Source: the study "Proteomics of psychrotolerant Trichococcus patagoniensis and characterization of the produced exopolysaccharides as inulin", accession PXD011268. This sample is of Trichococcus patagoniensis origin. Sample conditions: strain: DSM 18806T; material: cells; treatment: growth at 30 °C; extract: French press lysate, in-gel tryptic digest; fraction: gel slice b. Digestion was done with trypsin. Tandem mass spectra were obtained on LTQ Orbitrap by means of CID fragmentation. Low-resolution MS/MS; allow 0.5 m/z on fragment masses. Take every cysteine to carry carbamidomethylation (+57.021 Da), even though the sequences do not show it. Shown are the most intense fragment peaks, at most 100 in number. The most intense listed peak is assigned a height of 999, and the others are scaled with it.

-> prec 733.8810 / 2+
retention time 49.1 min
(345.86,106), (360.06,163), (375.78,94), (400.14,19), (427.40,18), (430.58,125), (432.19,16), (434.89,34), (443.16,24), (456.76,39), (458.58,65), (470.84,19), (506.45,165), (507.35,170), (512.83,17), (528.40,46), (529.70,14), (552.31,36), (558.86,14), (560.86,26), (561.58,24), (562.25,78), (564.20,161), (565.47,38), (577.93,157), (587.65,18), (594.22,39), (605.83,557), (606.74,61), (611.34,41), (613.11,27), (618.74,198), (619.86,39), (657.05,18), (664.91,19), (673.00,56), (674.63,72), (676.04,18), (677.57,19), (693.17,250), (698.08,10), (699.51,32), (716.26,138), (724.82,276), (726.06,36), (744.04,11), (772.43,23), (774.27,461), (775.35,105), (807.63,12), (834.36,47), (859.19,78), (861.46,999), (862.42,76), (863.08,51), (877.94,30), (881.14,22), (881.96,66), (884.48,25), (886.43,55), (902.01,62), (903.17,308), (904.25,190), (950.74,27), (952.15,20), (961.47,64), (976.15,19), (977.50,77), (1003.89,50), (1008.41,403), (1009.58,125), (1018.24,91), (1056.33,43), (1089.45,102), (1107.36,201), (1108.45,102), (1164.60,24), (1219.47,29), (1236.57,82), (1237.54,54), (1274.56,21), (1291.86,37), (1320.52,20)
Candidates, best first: {"MVDLFSPIGFGQR": 0.99}
Elemental formula: C67H103N17O18S
Matched intensity: 67%
Bonds covered: 9 of 12
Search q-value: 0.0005
Source protein: Transcription termination factor Rho (rho, A0A2T5IF47)
Organism: Trichococcus patagoniensis
Observed mass: 1465.747 Da
Order not shown by the fragments: M1-V2, P7-I8, Q12-R13
Peaks accounted for: 861.46 = y8 | 605.83 = b5 | 774.27 = y7 | 1008.41 = y9 | 903.17 = b8 | 724.82 = p-H2O^2+ | 693.17 = b6 | 1107.36 = b10 | 618.74 = y11^2+ | 904.25 = b8 13C | 507.35 = y4 | 360.06 = y3 | 564.20 = y5 | 1009.58 = y9 13C | 345.86 = b3 | 775.35 = y7 13C | 1089.45 = b10-H2O | 1108.45 = b10 13C | 1236.57 = y11 | 862.42 = y8 13C | 606.74 = b5 13C | 1237.54 = y11 13C | 1219.47 = y11-NH3 | 1164.60 = b11 | 1274.56 = b12-H2O